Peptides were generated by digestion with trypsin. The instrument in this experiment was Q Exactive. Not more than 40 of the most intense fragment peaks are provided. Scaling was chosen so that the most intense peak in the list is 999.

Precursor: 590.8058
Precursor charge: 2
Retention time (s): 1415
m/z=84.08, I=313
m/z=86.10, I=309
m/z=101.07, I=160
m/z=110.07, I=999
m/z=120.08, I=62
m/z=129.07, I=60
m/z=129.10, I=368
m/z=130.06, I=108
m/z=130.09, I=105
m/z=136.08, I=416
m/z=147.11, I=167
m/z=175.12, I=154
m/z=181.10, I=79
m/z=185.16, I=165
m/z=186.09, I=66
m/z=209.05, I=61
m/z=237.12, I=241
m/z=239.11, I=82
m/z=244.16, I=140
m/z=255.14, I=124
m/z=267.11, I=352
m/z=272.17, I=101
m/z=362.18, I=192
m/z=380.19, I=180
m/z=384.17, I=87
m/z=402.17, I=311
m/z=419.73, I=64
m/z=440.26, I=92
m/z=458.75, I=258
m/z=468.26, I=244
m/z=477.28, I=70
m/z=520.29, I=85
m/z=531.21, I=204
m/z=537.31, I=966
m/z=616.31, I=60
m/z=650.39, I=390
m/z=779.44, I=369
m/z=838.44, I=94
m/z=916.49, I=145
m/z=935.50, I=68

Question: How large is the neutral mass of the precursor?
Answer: Applying (m/z − 1.00728) × 2 yields 1179.597 Da.

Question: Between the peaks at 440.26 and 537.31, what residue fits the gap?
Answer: Difference 97.05, in line with proline (P) (residue mass 97.05).

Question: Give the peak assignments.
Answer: [(175.12, "y1 +R"), (272.17, "y2 +P"), (440.26, "y4 +PA"), (537.31, "y5 +P"), (650.39, "y6 +L"), (779.44, "y7 +E"), (916.49, "y8 +H"), (458.75, "y8 2+"), (402.17, "b3 +TYH"), (531.21, "b4 +E"), (255.14, "y2-NH3"), (520.29, "y5-NH3"), (384.17, "b3-H2O"), (362.18, "b6-H2O 2+"), (237.12, "a2"), (239.11, "int. HE-CO"), (267.11, "int. HE"), (380.19, "int. HEL"), (86.10, "immonium L/I"), (110.07, "immonium H"), (136.08, "immonium Y")]

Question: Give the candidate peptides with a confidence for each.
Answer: TYHELPPAPR
Posterior probability: 0.99

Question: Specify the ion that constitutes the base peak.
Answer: The peak at m/z 110.07 is the ion immonium H, which here means the immonium ion of histidine.

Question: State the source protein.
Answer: Type 2 DNA topoisomerase 6 subunit B (top6B, A0A0K2GCK6), residues 266 to 275.

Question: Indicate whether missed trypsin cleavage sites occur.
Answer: The peptide contains none.

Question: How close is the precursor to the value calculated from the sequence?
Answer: Taking 590.8091 as the calculated m/z, the error equals -5.6 ppm.